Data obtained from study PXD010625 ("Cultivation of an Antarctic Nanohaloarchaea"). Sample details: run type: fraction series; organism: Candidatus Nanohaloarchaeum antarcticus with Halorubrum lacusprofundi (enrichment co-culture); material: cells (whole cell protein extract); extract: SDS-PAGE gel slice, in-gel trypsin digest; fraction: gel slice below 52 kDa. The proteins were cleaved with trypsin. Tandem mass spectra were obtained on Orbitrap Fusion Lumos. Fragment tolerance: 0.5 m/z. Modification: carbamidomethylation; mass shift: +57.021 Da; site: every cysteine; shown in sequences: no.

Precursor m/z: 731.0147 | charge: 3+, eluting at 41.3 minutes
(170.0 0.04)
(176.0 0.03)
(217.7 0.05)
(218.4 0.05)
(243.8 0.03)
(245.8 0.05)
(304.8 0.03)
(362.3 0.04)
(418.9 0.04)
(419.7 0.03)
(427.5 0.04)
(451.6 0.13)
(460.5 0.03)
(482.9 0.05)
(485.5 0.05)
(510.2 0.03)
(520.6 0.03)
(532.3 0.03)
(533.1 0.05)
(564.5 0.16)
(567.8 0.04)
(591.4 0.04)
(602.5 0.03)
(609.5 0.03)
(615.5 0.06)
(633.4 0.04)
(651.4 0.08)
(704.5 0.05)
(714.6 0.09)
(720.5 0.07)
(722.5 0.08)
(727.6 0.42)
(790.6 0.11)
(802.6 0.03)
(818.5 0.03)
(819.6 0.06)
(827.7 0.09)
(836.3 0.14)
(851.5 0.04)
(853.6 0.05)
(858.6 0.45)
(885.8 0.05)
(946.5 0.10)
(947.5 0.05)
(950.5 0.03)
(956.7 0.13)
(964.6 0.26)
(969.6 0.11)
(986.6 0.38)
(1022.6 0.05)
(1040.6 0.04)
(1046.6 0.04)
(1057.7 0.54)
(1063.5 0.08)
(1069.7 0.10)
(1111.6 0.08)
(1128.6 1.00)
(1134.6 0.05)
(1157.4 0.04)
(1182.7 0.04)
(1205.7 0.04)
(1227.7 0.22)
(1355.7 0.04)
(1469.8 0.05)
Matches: {"IMDGSFANQVAAQMYLFER": "99%"}
Chemical formula: C97H147N25O29S2
Calculated monoisotopic mass: 2190.0238 Da
Precursor mass error: -0.7 ppm
Share of listed intensity explained: 72%
Precursor neutral mass: 2190.022 Da
Peak labels:
- y_3, 451.6
- b_9 2+, 482.9
- b_10 2+, 532.3
- y_4, 564.5
- b_11 2+, 567.8
- b_6-H2O, 633.4
- b_6, 651.4
- b_7-H2O, 704.5
- b_7, 722.5
- y_5, 727.6
- b_8-H2O, 818.5
- b_8 or y_14-NH3 2+, 836.3
- y_6, 858.6
- b_9-H2O, 946.5
- b_9, 964.6
- y_7-NH3, 969.6
- y_7, 986.6
- y_8-NH3, 1040.6
- b_10-NH3, 1046.6
- y_8, 1057.7
- b_10, 1063.5
- y_9-NH3, 1111.6
- y_9, 1128.6
- b_11, 1134.6
- b_12, 1205.7
- y_10, 1227.7
- y_11, 1355.7
- y_12, 1469.8